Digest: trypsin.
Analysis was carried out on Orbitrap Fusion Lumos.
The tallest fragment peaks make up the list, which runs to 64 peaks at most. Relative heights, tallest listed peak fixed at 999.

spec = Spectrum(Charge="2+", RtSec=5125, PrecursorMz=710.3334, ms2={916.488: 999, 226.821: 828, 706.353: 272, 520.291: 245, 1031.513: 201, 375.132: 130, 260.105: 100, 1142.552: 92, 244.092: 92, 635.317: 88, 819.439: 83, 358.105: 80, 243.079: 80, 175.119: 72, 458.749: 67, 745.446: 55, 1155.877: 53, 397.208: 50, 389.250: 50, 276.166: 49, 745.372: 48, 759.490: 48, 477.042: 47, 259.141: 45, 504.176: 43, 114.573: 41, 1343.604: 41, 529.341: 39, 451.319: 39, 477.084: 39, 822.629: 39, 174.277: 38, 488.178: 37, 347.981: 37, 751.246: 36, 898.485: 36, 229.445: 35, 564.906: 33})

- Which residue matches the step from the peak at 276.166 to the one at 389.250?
  The step is 113.084; leucine or isoleucine (L/I) has residue mass 113.084 and matches it.

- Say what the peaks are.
  175.119: y1 +R
276.166: y2 +T
389.250: y3 +L
520.291: y4 +M
635.317: y5 +D
706.353: y6 +A
819.439: y7 +I
916.488: y8 +P
458.749: y8^2+
1031.513: y9 +D
504.176: b4
259.141: y2-17
898.485: y8-18
1142.552: y10-17
243.079: b2-18
244.092: internal-QD
260.105: internal-MQ
375.132: internal-MQD
397.208: internal-DPIA

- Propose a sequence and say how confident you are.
  [Acetyl]-SMQDPIADMLTR [99%]

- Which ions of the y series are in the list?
  y1, y2, y3, y4, y5, y6, y7, y8 and y9.